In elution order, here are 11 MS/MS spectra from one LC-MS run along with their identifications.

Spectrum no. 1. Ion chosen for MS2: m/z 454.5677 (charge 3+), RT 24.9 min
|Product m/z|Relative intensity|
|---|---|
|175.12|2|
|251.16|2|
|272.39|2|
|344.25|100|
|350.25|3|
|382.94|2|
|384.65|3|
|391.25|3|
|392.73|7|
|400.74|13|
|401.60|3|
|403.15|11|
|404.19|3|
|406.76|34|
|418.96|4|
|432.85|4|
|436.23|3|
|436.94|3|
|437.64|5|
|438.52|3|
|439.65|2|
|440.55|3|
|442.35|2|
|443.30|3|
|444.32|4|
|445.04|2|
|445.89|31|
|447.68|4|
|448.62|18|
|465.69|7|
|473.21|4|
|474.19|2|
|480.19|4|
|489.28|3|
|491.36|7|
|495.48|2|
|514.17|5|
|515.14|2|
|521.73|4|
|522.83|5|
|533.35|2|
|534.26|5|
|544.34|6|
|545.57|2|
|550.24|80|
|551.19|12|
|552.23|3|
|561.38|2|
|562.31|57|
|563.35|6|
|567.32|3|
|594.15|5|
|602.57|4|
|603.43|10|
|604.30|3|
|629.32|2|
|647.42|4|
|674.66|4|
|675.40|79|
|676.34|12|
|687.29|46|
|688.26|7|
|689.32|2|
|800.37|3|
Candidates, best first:
1. [TMT6plex]-SSSALHFC[Nethylmaleimide]R, near certain
Elemental formula: C56[13C]4H93N16[15N]O17S
Matched intensity: 73%
Backbone bonds with an ion: 6 of 8
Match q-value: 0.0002
Protein: Corrinoid adenosyltransferase MMAB (Mmab, Q9D273)
Annotation:
175.12: y1
403.15: y2
550.24: y3
687.29: y4
344.25: y4++
800.37: y5
400.74: y5++
436.23: y6++
491.36: b3
562.31: b4
675.40: b5
406.76: b6++
473.21: b3-H2O
544.34: b4-H2O
448.62: prec-H2O+++
551.19: y3 isotope
563.35: b4 isotope
676.34: b5 isotope
688.26: y4 isotope

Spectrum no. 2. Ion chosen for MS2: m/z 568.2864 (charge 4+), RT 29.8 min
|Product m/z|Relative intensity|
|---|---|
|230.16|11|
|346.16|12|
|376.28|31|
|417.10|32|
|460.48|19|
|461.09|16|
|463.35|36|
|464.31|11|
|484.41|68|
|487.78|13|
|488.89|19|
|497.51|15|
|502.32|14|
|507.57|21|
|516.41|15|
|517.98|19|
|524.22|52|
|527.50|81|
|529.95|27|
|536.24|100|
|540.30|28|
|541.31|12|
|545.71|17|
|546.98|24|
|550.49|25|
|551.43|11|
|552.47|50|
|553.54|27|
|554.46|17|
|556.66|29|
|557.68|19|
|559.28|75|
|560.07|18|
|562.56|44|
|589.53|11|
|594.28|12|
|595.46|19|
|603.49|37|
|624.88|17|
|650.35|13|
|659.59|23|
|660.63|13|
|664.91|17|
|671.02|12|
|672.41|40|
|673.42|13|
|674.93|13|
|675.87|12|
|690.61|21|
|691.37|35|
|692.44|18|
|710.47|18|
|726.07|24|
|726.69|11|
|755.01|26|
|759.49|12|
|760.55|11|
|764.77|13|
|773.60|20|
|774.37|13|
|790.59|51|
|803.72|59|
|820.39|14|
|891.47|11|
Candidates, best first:
1. [TMT6plex]-HSVGELQHMMAEC[Nethylmaleimide]SK[TMT6plex], near certain
Elemental formula: C90[13C]8H158N24[15N]2O29S3
Matched intensity: 35%
Backbone bonds with an ion: 7 of 14
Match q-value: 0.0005
Protein: Carnitine O-palmitoyltransferase 2, mitochondrial (Cpt2, P52825)
Annotation:
376.28: y1
463.35: y2
691.37: y3
820.39: y4
891.47: y5
559.28: b8++
624.88: b9++
417.10: b9+++
690.61: b10++
726.07: b11++
484.41: b11+++
790.59: b12++
527.50: b12+++
603.49: b13+++
464.31: y2 isotope
692.44: y3 isotope

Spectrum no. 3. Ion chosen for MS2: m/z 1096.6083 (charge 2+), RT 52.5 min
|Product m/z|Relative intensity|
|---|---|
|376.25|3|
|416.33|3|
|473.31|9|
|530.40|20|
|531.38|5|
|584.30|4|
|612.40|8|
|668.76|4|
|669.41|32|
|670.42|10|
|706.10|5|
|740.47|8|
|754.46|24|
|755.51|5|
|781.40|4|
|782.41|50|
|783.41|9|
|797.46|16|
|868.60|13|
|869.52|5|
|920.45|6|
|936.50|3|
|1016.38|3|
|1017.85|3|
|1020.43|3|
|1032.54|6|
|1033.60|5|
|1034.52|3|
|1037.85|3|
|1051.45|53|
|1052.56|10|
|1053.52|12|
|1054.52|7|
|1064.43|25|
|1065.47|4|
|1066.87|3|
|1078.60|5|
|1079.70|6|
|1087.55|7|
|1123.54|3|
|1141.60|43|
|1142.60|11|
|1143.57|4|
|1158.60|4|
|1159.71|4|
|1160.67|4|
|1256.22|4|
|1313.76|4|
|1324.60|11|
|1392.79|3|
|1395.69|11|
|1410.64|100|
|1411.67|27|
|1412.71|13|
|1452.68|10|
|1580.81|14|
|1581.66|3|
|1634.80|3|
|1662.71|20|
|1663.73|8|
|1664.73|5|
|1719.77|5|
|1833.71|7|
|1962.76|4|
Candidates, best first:
1. [TMT6plex]-EGPVGIPGDSGEAGPIGPK[TMT6plex], near certain
Elemental formula: C91[13C]8H160N22[15N]2O31
Matched intensity: 78%
Backbone bonds with an ion: 13 of 18
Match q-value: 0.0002
Protein: Collagen alpha-1(VI) chain (Col6a1, Q04857)
Annotation:
376.25: y1
473.31: y2
530.40: y3
740.47: y5
797.46: y6
868.60: y7
1141.60: y10
1313.76: y12
1410.64: y13
1580.81: y15
416.33: b2
612.40: b4
669.41: b5
782.41: b6
936.50: b8
1051.45: b9
1324.60: b12
1395.69: b13
1452.68: b14
1662.71: b16
1719.77: b17
1123.54: y10-H2O
1392.79: y13-H2O
584.30: a4
754.46: a6
1634.80: a16
1087.55: prec-H2O++
531.38: y3 isotope
670.42: b5 isotope
783.41: b6 isotope
869.52: y7 isotope
1052.56: b9 isotope
1142.60: y10 isotope
1411.67: y13 isotope
1581.66: y15 isotope
1663.73: b16 isotope

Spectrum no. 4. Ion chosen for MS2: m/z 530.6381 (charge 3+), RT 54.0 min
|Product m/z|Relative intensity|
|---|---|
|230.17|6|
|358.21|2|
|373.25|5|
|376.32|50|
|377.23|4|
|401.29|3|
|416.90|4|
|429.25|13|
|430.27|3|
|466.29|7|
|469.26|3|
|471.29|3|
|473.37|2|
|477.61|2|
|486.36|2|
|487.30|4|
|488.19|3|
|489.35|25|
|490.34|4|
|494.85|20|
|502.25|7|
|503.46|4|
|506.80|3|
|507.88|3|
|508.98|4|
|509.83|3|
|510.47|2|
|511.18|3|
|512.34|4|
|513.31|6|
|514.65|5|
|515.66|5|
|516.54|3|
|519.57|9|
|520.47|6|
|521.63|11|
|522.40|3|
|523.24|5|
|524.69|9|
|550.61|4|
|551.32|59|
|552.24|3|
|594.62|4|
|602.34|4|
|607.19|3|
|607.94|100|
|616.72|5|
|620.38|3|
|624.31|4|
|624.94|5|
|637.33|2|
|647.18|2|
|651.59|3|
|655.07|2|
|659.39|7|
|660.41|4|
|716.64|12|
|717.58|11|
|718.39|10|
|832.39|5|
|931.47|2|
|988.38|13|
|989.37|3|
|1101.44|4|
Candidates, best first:
1. [TMT6plex]-GC[Nethylmaleimide]TSEVGLLK[TMT6plex], near certain
Elemental formula: C64[13C]8H122N14[15N]2O21S
Matched intensity: 60%
Backbone bonds with an ion: 5 of 9
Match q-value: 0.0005
Protein: Transmembrane protein 45A (Tmem45a, Q60774)
Annotation:
376.32: y1
489.35: y2
602.34: y3
659.39: y4
832.39: b5
931.47: b6
988.38: b7
494.85: b7++
1101.44: b8
551.32: b8++
607.94: b9++
487.30: a2
524.69: prec-H2O+++
377.23: y1 isotope
490.34: y2 isotope
660.41: y4 isotope
989.37: b7 isotope

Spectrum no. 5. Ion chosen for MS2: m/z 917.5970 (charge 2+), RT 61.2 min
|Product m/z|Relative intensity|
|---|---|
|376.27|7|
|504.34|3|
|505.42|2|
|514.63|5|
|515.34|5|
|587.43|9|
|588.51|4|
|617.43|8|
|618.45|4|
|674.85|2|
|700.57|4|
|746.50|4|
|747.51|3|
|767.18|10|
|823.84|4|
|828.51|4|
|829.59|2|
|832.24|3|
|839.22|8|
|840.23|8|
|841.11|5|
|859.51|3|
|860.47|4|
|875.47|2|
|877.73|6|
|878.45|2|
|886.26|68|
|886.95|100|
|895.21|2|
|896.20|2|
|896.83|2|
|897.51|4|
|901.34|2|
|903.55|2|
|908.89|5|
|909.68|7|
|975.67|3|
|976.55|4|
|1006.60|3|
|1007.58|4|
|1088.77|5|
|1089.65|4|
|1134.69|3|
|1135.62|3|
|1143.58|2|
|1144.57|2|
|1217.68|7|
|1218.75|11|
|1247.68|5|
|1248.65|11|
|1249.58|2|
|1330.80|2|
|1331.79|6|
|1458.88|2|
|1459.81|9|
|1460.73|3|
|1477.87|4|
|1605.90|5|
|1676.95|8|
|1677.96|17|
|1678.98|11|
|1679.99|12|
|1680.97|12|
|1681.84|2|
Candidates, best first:
1. [TMT6plex]-K[TMT6plex]LQFLELQK[TMT6plex], very likely
Elemental formula: C78[13C]12H151N16[15N]3O20
Matched intensity: 17%
Backbone bonds with an ion: 8 of 8
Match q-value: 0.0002
Protein: RAD50-interacting protein 1 (Rint1, Q8BZ36)
Annotation:
376.27: y1
504.34: y2
617.43: y3
746.50: y4
859.51: y5
1006.60: y6
1134.69: y7
1247.68: y8
587.43: b1
700.57: b2
828.51: b3
975.67: b4
1088.77: b5
1217.68: b6
1330.80: b7
1458.88: b8
588.51: b1 isotope
618.45: y3 isotope
829.59: b3 isotope

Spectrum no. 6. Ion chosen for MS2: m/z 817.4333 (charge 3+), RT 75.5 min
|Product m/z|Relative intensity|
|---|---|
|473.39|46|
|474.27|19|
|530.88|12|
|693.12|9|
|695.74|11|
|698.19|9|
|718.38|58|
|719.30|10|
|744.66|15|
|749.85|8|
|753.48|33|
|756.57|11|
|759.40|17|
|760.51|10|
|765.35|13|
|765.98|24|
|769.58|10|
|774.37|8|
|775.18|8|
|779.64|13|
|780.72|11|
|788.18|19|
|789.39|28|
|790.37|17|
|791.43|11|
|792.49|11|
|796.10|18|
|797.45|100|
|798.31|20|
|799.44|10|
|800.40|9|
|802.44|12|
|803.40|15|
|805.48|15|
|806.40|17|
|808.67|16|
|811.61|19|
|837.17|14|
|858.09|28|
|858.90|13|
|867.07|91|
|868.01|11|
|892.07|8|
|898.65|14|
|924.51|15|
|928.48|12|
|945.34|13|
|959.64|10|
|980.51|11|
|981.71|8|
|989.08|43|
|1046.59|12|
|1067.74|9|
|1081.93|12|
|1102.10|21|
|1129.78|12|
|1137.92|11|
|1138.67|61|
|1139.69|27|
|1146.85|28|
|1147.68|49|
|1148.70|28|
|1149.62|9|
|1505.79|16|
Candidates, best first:
1. [TMT6plex]-EMIDK[TMT6plex]WEDRWEWLR, near certain
Elemental formula: C107[13C]8H170N26[15N]2O29S
Matched intensity: 41%
Backbone bonds with an ion: 8 of 13
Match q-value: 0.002
Protein: Spectrin beta chain, non-erythrocytic 1 (Sptbn1, Q62261)
Annotation:
789.39: y5
945.34: y6
473.39: y6++
530.88: y7++
867.07: y10++
1046.59: y13++
698.19: y13+++
718.38: b4
695.74: b7++
1505.79: b8
753.48: b8++
989.08: b11++
1081.93: b12++
1138.67: b13++
928.48: y6-NH3
1129.78: b13-H2O++
924.51: y11++ or b10++
811.61: prec-H2O+++
719.30: b4 isotope
790.37: y5 isotope

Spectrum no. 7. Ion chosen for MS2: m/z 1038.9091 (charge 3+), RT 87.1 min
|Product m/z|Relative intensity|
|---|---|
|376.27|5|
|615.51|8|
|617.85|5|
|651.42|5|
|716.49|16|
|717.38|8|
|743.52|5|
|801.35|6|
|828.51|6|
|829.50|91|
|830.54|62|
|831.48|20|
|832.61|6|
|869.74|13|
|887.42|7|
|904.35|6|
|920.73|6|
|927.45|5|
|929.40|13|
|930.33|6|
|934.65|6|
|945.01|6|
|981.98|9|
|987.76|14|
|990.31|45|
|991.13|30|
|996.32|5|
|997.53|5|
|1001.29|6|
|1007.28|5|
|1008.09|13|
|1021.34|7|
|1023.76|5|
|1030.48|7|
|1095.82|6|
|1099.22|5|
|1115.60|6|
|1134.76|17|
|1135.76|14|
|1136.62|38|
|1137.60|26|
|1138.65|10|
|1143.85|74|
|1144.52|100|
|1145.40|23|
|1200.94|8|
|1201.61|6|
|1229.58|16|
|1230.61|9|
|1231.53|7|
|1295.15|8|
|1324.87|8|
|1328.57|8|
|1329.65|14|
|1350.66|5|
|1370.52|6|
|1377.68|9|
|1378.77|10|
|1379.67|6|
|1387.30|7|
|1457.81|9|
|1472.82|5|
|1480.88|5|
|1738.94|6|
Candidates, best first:
1. [TMT6plex]-ISQSALPPLPGSPAIQVNGEWETHK[TMT6plex], very likely
Elemental formula: C135[13C]8H226N34[15N]2O41
Matched intensity: 54%
Backbone bonds with an ion: 11 of 24
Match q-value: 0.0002
Protein: Rho GTPase-activating protein 12 (Arhgap12, Q8C0D4)
Annotation:
376.27: y1
743.52: y4
929.40: y5
1115.60: y7
1229.58: y8
615.51: y8++
1328.57: y9
869.74: y13++
990.31: y16++
1143.85: y19++
716.49: b5
829.50: b6
1023.76: b8
1136.62: b9
1377.68: b12
1370.52: b24++
1134.76: y19-H2O++
1457.81: b13-NH3
934.65: b17-H2O++
717.38: b5 isotope
830.54: b6 isotope
930.33: y5 isotope
1137.60: b9 isotope
1230.61: y8 isotope

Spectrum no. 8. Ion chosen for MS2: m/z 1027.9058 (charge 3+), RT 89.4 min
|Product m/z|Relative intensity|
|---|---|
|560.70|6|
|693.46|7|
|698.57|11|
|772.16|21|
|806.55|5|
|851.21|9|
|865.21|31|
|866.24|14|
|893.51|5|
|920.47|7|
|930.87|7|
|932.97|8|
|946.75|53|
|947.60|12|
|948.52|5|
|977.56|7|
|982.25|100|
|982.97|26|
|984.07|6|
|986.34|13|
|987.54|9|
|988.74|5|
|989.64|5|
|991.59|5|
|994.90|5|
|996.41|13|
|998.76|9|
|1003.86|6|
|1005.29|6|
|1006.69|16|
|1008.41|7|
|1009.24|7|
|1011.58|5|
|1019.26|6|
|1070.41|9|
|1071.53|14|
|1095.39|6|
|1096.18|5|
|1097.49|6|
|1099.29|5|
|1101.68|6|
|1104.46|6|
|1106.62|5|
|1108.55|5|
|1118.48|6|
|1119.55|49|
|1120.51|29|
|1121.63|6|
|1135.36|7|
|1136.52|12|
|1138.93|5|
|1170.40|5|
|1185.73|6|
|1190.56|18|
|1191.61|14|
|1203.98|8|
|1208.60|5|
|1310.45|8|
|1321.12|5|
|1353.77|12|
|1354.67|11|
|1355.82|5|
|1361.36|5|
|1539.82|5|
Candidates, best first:
1. [TMT6plex]-VK[TMT6plex]EPGESPIFWYAPESLTESK[TMT6plex], near certain
Elemental formula: C135[13C]12H224N27[15N]3O41
Matched intensity: 50%
Backbone bonds with an ion: 10 of 20
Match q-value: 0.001
Protein: Tyrosine-protein kinase JAK2 (Jak2, Q62120)
Annotation:
693.46: y4
806.55: y5
893.51: y6
1119.55: y8
1190.56: y9
1539.82: y11
1185.73: b7
698.57: b9++
772.16: b10++
865.21: b11++
946.75: b12++
982.25: b13++
1310.45: b19++
1353.77: b20++ or y10
1120.51: y8 isotope
1191.61: y9 isotope

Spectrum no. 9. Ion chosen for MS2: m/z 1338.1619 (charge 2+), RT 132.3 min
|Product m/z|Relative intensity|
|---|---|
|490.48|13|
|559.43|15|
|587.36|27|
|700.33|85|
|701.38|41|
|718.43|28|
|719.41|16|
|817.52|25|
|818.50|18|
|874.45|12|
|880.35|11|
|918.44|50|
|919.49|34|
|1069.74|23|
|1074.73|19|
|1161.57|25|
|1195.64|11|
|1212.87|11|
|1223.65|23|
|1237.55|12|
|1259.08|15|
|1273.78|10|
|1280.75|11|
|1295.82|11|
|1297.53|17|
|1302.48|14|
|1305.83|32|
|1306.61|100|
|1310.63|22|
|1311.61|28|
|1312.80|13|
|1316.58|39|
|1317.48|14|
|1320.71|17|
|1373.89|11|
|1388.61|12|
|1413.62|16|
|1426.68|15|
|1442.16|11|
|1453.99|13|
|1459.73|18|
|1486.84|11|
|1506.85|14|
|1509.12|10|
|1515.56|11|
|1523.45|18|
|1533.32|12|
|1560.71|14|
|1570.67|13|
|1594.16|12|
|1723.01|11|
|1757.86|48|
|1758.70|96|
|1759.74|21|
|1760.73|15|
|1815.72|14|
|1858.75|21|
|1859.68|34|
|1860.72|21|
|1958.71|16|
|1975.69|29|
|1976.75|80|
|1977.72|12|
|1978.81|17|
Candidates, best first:
1. [TMT6plex]-FIC[Nethylmaleimide]VTPTTC[Nethylmaleimide]SNTIDLPMSPR, very likely
Elemental formula: C114[13C]4H188N27[15N]O36S3
Matched intensity: 29%
Backbone bonds with an ion: 5 of 19
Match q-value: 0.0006
Annotation:
587.36: y5
700.33: y6
1757.86: y15
1858.75: y16
718.43: b3
817.52: b4
918.44: b5
1975.69: b14
1958.71: b14-NH3
490.48: b2 or y4
701.38: y6 isotope
719.41: b3 isotope
919.49: b5 isotope

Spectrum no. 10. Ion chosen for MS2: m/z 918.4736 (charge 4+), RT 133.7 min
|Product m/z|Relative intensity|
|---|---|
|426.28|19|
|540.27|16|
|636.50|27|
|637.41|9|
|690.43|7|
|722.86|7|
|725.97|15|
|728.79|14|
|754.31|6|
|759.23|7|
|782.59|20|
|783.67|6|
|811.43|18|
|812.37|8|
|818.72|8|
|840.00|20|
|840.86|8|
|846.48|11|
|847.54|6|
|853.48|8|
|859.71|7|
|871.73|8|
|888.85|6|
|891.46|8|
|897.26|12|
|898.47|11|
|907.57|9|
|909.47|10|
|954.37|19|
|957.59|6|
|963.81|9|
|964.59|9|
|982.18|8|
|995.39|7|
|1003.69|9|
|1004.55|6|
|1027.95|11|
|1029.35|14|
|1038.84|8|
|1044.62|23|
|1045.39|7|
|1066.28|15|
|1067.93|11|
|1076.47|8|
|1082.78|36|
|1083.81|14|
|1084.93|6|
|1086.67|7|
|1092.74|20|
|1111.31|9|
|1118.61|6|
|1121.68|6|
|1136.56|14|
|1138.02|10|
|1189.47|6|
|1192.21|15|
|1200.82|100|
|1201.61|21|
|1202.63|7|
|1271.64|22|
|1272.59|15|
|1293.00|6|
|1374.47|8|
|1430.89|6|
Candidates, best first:
1. [TMT6plex]-ILHTLLASGEDALDFTQESEPSYIGDVNPPGR, very likely
Elemental formula: C159[13C]4H253N40[15N]O55
Matched intensity: 46%
Backbone bonds with an ion: 14 of 31
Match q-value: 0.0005
Protein: Nuclear pore complex protein Nup93 (Nup93, Q8BJ71)
Annotation:
426.28: y4
540.27: y5
754.31: y7
811.43: y8
1271.64: y12
636.50: y12++
1111.31: y20++
690.43: b11++
725.97: b12++
782.59: b13++
840.00: b14++
1027.95: b17++
1092.74: b18++
1136.56: b19++
1200.82: b20++
1293.00: b22++
1374.47: b23++
1430.89: b24++
907.57: y9-NH3
812.37: y8 isotope
1272.59: y12 isotope

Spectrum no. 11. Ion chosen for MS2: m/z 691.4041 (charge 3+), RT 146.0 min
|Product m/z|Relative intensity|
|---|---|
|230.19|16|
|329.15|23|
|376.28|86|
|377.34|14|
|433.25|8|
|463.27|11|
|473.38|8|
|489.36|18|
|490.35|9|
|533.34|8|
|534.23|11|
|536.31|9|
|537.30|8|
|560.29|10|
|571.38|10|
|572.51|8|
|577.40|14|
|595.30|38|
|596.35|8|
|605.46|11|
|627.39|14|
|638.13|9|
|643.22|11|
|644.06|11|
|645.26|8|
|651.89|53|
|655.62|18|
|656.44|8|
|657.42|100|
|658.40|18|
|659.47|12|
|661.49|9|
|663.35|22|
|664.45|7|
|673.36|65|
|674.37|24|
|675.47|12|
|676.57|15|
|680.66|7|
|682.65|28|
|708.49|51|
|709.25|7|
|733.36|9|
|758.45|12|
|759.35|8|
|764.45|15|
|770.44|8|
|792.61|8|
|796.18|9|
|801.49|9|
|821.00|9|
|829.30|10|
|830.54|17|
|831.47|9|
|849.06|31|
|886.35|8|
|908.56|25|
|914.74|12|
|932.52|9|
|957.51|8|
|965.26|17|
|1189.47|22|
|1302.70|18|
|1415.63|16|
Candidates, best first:
1. [TMT6plex]-FGLEGC[Nethylmaleimide]EVLIPALK[TMT6plex], near certain
Elemental formula: C91[13C]8H160N18[15N]2O25S
Matched intensity: 40%
Backbone bonds with an ion: 7 of 13
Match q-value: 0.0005
Protein: 2-oxoglutarate dehydrogenase complex component E1 (Ogdh, Q60597)
Annotation:
376.28: y1
489.36: y2
560.29: y3
657.42: y4
770.44: y5
733.36: b5
1189.47: b8
595.30: b8++
1302.70: b9
651.89: b9++
1415.63: b10
708.49: b10++
792.61: b12++
661.49: y9-H2O++

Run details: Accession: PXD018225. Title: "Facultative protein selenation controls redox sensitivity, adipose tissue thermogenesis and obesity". The biological material was derived from Mus musculus. Protease used: trypsin. Instrument = LTQ Orbitrap Velos; fragmentation = CID. Low-resolution MS/MS; allow 0.5 m/z on fragment masses.